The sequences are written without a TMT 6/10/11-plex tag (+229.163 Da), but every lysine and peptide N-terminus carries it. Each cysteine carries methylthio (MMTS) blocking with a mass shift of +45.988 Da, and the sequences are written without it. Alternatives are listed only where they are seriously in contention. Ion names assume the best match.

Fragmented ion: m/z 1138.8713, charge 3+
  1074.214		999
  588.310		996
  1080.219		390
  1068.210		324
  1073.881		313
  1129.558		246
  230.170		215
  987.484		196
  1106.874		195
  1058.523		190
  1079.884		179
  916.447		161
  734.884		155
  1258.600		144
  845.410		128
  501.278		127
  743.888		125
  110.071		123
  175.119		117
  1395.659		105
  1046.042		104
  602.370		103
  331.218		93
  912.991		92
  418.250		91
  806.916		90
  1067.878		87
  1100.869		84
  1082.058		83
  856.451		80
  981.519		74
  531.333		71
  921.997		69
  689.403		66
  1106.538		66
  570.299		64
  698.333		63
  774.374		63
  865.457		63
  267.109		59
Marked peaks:
y1+ +R	175.119
y5+	501.278
y6+ +S	588.310
y8+ +AD	774.374
y9+ +A	845.410
y10+ +A	916.447
y11+ +A	987.484
y12+ +A	1058.523
y13+ +A	1129.558
y14+ +E	1258.600
y15+ +H	1395.659
y15++	698.333
b1+ +T	331.218
b2+ +S	418.250
b3+ +L	531.333
b4+ +A	602.370
b5+ +S	689.403
y6-H2O+	570.299
internal HE	267.109
imm(H)	110.071
cleaved tag	230.170
Peptide matches: {"TSLASLRS(+79.97)EQSNGS(+79.97)VLHEAAAAAADSPAGTR": "very weak", "TSLASLRS(+79.97)EQS(+79.97)NGSVLHEAAAAAADSPAGTR": "very weak", "TSLASLRSEQS(+79.97)NGS(+79.97)VLHEAAAAAADSPAGTR": "very weak"}
Protein: Junctophilin-1 (Jph1, Q9ET80) | Position in protein: 161-191 | Organism: Mus musculus | Precursor neutral mass: 3413.592 Da

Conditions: The sample was obtained from Mus musculus. Experimental condition: strain: C57BL/6J; material: quadriceps muscle; extract: TiO2 phosphopeptide enrichment (acetyl-lysine flow-through); sex: male; mixed groups: young, aged, aged + Corylin, pooled reference. The proteins had been digested by trypsin. The mass spectrometer was Orbitrap Fusion Lumos.